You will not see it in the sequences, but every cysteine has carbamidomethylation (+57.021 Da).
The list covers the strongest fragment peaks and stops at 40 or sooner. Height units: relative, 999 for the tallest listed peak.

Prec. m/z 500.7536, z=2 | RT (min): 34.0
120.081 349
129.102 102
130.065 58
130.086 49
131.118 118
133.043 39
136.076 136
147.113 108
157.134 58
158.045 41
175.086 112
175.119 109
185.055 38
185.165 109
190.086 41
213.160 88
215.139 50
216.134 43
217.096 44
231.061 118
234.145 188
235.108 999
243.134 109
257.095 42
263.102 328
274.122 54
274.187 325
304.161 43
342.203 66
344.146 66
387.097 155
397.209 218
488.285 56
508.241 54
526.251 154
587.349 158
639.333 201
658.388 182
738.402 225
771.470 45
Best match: DFVIEYSK
Conf.: 99%
Calculated mass: 999.4913 Da | Precursor mass error: +1.3 ppm | Intensity explained: 65% | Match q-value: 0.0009 | Stretches of unproven order: D1-F2
Ion assignments: immonium F at 120.081 | y1-H2O+ at 129.102 | y1-NH3+ at 130.086 | immonium Y at 136.076 | y1+ at 147.113 | internal-VI-CO at 185.165 | internal-VI at 213.160 | internal-IE-CO at 215.139 | y2-H2O+ at 216.134 | y2+ at 234.145 | a2+ at 235.108 | internal-IE at 243.134 | b2+ at 263.102 | internal-VIE at 342.203 | y3+ at 397.209 | y4-H2O+ at 508.241 | y4+ at 526.251 | y5+ at 639.333 | y6+ at 738.402

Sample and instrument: Protein cleavage by trypsin. These are HCD spectra acquired on Q Exactive HF.